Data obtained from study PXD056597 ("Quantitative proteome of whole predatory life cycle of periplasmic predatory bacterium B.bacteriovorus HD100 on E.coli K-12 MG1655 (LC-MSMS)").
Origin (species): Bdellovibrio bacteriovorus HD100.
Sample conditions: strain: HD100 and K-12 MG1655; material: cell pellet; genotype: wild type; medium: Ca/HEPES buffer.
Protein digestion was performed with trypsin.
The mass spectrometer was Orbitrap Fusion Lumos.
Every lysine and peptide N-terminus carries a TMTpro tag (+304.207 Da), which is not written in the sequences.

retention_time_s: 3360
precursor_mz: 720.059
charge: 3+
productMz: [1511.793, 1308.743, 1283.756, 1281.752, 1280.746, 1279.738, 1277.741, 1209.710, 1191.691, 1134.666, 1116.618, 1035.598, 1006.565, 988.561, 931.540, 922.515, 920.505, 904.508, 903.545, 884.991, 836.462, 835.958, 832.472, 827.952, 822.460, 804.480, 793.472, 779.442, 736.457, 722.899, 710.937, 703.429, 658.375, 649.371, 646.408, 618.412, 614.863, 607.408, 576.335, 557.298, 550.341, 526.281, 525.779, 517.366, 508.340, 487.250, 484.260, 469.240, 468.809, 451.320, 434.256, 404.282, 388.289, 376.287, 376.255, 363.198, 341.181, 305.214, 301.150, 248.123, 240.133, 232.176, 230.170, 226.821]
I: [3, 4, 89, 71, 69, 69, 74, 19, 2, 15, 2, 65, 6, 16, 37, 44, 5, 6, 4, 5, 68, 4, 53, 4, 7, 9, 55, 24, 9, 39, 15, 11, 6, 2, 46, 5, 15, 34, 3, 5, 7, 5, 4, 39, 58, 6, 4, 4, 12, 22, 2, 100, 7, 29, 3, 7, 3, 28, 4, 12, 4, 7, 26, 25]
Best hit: AQKYESELNPAATQ
Confidence: 0.99
Calculated monoisotopic mass: 2157.1563 Da
Explained intensity: 17%
Backbone bonds with an ion: 11 of 13
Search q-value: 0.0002
Protein match: Flagellar motor protein MotB (motB, Q6MIX5)
Residues the ladder does not order: Q2-K3, T13-Q14
Matched peaks: y2 248.123, y3-H2O 301.150, intact tag 305.214, b1 376.255, b3++ 468.809, y5-H2O 469.240, y5 487.250, b4++ 550.341, b5++ 614.863, b6-H2O++ 649.371, b6++ 658.375, b7++ 722.899, b8++ 779.442, b9-NH3++ 827.952, b9++ 836.462, b10++ 884.991, b11++ 920.505
Likely co-fragmented peptide: VIEGEVGK (2+), giving y1 451.320, y2 508.340, b2 517.366, y3 607.408, b3 646.408, b4 703.429, y5 793.472, b5 832.472, y6 922.515, b6 931.540, b7 988.561, y7 1035.598